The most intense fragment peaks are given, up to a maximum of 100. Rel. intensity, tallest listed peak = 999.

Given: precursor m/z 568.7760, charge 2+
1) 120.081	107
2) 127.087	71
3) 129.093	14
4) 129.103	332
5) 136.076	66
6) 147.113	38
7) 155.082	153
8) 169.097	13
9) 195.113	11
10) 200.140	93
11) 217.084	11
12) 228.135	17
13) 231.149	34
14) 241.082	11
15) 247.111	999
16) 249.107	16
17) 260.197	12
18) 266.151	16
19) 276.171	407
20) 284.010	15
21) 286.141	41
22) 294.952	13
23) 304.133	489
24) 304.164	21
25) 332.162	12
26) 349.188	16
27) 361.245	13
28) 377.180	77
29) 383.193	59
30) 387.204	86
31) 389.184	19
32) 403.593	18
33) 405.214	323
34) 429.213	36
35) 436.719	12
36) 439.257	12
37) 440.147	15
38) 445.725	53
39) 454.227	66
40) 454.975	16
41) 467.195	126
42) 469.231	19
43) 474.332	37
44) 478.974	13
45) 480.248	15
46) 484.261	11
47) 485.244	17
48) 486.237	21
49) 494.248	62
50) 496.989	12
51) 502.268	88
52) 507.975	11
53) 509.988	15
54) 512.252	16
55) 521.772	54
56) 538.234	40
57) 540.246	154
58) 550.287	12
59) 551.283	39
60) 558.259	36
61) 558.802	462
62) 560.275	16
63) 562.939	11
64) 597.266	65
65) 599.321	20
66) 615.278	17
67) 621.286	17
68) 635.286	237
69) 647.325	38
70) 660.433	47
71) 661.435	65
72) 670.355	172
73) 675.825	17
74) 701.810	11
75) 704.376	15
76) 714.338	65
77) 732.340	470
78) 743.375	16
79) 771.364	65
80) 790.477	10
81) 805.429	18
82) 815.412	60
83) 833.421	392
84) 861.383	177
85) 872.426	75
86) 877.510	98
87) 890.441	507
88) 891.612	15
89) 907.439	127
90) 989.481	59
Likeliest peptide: FKEPPAYGPM
Conf.: 0.99
Modified residues: none
Formula: C54H77N11O14S
Precursor mass error: +0.2 ppm
Intensity explained: 68%
Observed mass: 1135.537 Da
Order not shown by the fragments: none
Peak labels: y(2) 247.111 | y(3) 304.133 | y(4) 467.195 | y(5) 538.234 | y(6) 635.286 | y(7) 732.340 | y(8) 861.383 | y(9) 989.481 | b(2) 276.171 | b(3) 405.214 | b(4) 502.268 | b(5) 599.321 | b(6) 670.355 | b(7) 833.421 | b(8) 890.441 | b(8)^2 445.725 | b(9)^2 494.248 | y(9)-H2O^2 486.237 | b(3)-H2O 387.204 | b(4)-H2O 484.261 | b(4)-NH3 485.244 | b(7)-H2O 815.412 | b(8)-H2O 872.426 | b(8)-H2O^2 436.719 | a(7) 805.429 | GP-CO internal 127.087 | GP internal 155.082 | PA internal 169.097 | PP internal 195.113 | PPA internal 266.151 | PAY internal 332.162 | PAYG internal 389.184 | PPAY internal 429.213 | Imm-F 120.081 | Imm-Y 136.076

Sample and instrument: Species of origin: Homo sapiens. Acquired with HCD fragmentation.